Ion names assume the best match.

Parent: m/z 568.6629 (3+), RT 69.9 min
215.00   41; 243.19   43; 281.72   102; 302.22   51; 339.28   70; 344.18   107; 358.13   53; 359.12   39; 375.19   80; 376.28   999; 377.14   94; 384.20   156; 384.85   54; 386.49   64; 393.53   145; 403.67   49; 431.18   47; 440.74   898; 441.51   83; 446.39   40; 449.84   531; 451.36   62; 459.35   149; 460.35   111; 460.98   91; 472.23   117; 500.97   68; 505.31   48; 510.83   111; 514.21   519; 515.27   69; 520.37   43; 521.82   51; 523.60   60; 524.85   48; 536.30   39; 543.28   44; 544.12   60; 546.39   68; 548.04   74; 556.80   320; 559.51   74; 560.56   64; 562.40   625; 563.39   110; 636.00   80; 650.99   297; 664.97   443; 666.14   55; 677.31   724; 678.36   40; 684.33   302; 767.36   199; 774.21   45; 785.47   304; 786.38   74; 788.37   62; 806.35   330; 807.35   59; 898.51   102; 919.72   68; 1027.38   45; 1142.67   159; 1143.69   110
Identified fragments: 376.28 y1 +K[+229.1629], 562.40 y2 +W, 281.72 y2 2+, 677.31 y3 +D, 339.28 y3 2+, 806.35 y4 +E, 403.67 y4 2+, 510.83 y6 2+ +TL, 344.18 b1 +[+229.1629]-N, 472.23 b2 +Q, 684.33 b4 +VL, 785.47 b5 +T, 393.53 b5 2+, 898.51 b6 +L, 449.84 b6 2+, 514.21 b7 2+ +E, 1142.67 b8 +D, 664.97 b9 2+ +W, 788.37 y4-H2O, 767.36 b5-H2O, 384.20 b5-H2O 2+, 440.74 b6-H2O 2+, 505.31 b7-H2O 2+, 543.28 a3, 377.14 y1 isotope, 563.39 y2 isotope, 678.36 y3 isotope, 786.38 b5 isotope, 807.35 y4 isotope, 1143.69 b8 isotope
Sequence: [+229.1629]-NQVLTLEDWK[+229.1629] - 0.99
Molecular formula: C72[13C]8H128N16[15N]2O22; Calculated monoisotopic mass: 1702.9660 Da; Error: +0.5 ppm; Bonds covered: 8 of 9; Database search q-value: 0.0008; Species: Mus musculus; Precursor neutral mass: 1702.967 Da; Order not fixed by the main ion series: V3-L4

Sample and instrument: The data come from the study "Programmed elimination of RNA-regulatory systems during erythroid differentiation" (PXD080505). Species listed for the study: Homo sapiens and Mus musculus. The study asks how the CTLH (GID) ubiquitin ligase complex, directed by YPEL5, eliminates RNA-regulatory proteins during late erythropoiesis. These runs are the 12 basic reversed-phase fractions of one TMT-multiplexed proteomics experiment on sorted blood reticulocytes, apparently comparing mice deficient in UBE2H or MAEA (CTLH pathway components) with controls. Experimental condition: material: sorted blood reticulocytes; method: TMT multiplexed, SPS-MS3 with FAIMS; fraction: BPRP fraction 09. Protease for the digest: trypsin. Fragmentation | CID. Expect fragment mass errors of up to 0.5 m/z.